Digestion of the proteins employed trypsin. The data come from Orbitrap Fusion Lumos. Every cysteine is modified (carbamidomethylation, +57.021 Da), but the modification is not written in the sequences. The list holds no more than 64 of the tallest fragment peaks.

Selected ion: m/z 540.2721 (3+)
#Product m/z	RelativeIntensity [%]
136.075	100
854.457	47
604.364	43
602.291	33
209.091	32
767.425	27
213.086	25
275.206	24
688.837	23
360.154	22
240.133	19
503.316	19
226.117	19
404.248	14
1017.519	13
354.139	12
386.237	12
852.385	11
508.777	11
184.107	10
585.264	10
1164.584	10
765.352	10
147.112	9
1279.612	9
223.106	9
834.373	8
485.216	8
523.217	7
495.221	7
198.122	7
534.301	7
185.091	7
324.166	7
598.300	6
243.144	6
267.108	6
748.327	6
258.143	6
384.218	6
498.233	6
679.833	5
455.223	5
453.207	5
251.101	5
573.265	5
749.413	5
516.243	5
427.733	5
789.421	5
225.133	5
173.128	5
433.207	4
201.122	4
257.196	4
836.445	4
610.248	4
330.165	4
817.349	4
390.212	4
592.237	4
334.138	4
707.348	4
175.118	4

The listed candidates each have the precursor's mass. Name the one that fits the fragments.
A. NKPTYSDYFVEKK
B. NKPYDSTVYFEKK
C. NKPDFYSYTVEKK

Which one? C, NKPDFYSYTVEKK. b and y ion matches: 8 for A, 6 for B and 18 for C.

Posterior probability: 99%
Fragment assignments: 136.08 [Imm-Y], 854.46 [y7], 604.36 [y5], 602.29 [b5], 767.43 [y6], 213.09 [int(PD)], 275.21 [y2], 688.84 [y11++], 360.15 [int(PDF)], 240.13 [int(EK-H2O)], 503.32 [y4], 226.12 [b2-NH3], 404.25 [y3], 1017.52 [y8], 386.24 [y3-H2O], 852.39 [b7], 585.26 [b5-NH3], 1164.58 [y9], 765.35 [b6], 147.11 [y1], 1279.61 [y10], 223.11 [int(YS-CO)], 834.37 [b7-H2O], 523.22 [int(PDFY)], 185.09 [int(PD-CO)], 243.14 [b2], 748.33 [b6-NH3], 258.14 [int(EK)], 384.22 [y6++], 679.83 [y11-H2O++], 455.22 [b4], 251.10 [int(YS)], 749.41 [y6-H2O], 427.73 [y7++], 225.13 [b2-H2O], 173.13 [int(TV-CO)], 201.12 [int(TV)], 257.20 [y2-H2O], 836.45 [y7-H2O], 610.25 [int(PDFYS)], 330.17 [int(TVE)]